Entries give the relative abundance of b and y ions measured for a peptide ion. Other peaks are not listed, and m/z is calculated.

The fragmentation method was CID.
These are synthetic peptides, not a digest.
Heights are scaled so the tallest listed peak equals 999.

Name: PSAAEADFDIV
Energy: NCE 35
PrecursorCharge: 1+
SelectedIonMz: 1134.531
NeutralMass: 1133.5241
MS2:
456.21(40) "b5"; 527.25(110) "b6"; 642.27(260) "b7"; 789.34(160) "b8"; 904.37(679) "b9"; 950.45(30) "y9"; 1017.45(999) "b10"

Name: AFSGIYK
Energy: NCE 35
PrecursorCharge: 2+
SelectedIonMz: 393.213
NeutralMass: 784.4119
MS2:
147.11(10) "y1"; 219.11(320) "b2"; 306.14(40) "b3"; 310.18(20) "y2"; 357.69(20) "y6²⁺"; 476.25(10) "b5"; 480.28(60) "y4"; 567.31(999) "y5"; 639.31(20) "b6"; 714.38(40) "y6"

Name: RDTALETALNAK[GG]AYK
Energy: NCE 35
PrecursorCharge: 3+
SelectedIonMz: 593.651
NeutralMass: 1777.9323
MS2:
191.11(10) "y3²⁺"; 272.14(10) "b2"; 310.18(160) "y2"; 343.68(30) "b6²⁺"; 347.70(30) "y5²⁺"; 373.18(20) "b3"; 381.21(240) "y3"; 394.20(150) "b7²⁺"; 404.72(90) "y6²⁺"; 429.72(190) "b8²⁺";
444.22(130) "b4"; 461.26(250) "y7²⁺"; 486.26(100) "b9²⁺"; 496.78(100) "y8²⁺"; 543.28(80) "b10²⁺"; 547.30(210) "y9²⁺"; 557.30(270) "b5"; 578.80(340) "b11²⁺"; 611.82(70) "y10²⁺"; 623.35(370) "y4";
668.37(20) "y11²⁺"; 686.35(400) "b6"; 694.39(390) "y5"; 699.87(130) "b12²⁺"; 703.89(10) "y12²⁺"; 735.39(140) "b13²⁺"; 754.41(10) "y13²⁺"; 787.39(210) "b7"; 808.43(999) "y6"; 816.92(190) "b14²⁺";
858.43(649) "b8"; 921.52(340) "y7"; 971.52(180) "b9"; 992.55(80) "y8"; 1085.56(60) "b10"; 1093.60(40) "y9"; 1156.60(60) "b11"

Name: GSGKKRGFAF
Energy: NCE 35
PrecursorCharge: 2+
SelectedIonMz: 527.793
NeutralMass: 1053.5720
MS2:
166.09(60) "y1"; 237.12(60) "y2"; 330.18(20) "b4"; 336.20(30) "b7²⁺"; 363.21(20) "y6²⁺"; 409.74(340) "b8²⁺"; 427.26(360) "y7²⁺"; 441.21(20) "y4"; 445.25(999) "b9²⁺"; 455.77(549) "y8²⁺";
458.27(40) "b5"; 499.28(160) "y9²⁺"; 597.31(250) "y5"; 614.37(100) "b6"; 671.39(30) "b7"; 725.41(539) "y6"; 818.46(100) "b8"; 853.50(30) "y7"; 889.50(50) "b9"; 910.53(50) "y8"

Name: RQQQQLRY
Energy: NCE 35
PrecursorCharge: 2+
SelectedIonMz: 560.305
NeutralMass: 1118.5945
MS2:
338.18(69) "y2"; 413.23(69) "b3"; 469.77(999) "b7²⁺"; 541.28(172) "b4"; 669.34(207) "b5"; 782.43(241) "b6"; 835.44(69) "y6"; 963.50(138) "y7"

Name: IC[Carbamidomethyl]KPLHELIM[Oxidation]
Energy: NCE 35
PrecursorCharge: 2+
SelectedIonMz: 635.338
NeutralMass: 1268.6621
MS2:
274.12(380) "b2"; 279.14(240) "y2"; 329.67(30) "y5²⁺"; 375.21(20) "b6²⁺"; 386.21(50) "y6²⁺"; 392.22(80) "y3"; 402.22(60) "b3"; 439.73(100) "b7²⁺"; 496.27(400) "b8²⁺"; 498.78(270) "y8²⁺";
499.27(110) "b4"; 521.26(210) "y4"; 552.82(999) "b9²⁺"; 578.80(609) "y9²⁺"; 612.35(559) "b5"; 658.32(260) "y5"; 749.41(310) "b6"; 771.41(310) "y6"; 868.46(839) "y7"; 878.46(220) "b7";
991.54(410) "b8"; 996.55(440) "y8"; 1104.62(509) "b9"; 1156.59(20) "y9"

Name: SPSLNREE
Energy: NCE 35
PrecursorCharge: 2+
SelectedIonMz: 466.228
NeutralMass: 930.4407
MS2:
185.09(999) "b2"; 272.12(182) "b3"; 374.19(726) "y6²⁺"; 392.70(182) "b7²⁺"; 422.71(636) "y7²⁺"; 433.20(272) "y3"; 547.25(636) "y4"; 660.33(272) "y5"; 747.36(545) "y6"

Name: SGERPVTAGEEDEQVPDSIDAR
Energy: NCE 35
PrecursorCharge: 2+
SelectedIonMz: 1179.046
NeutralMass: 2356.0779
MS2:
430.20(40) "b4"; 561.30(490) "y5"; 727.37(20) "b7"; 773.38(150) "y7"; 798.41(20) "b8"; 855.43(20) "b9"; 866.39(10) "y16²⁺"; 872.45(40) "y8"; 915.92(10) "y17²⁺"; 984.47(140) "b10";
1000.51(90) "y9"; 1042.50(230) "y19²⁺"; 1107.02(30) "y20²⁺"; 1113.52(110) "b11"; 1129.55(689) "y10"; 1135.53(50) "y21²⁺"; 1228.54(999) "b12"; 1244.58(90) "y11"; 1357.59(130) "b13"; 1373.62(80) "y12";
1485.65(50) "b14"; 1502.66(10) "y13"; 1559.68(60) "y14"; 1584.71(180) "b15"; 1630.72(30) "y15"; 1731.77(20) "y16"; 1796.79(609) "b17"; 1927.89(80) "y18"; 1996.91(10) "b19"

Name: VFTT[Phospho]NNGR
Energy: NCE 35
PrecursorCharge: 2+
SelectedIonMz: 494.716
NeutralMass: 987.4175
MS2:
175.12(20) "y1"; 232.14(30) "y2"; 247.14(190) "b2"; 346.18(80) "y3"; 348.19(50) "b3"; 371.65(70) "y6²⁺"; 445.18(999) "y7²⁺"; 460.23(110) "y4"; 529.21(10) "b4"; 641.24(70) "y5";
643.25(20) "b5"; 742.29(500) "y6"; 889.36(20) "y7"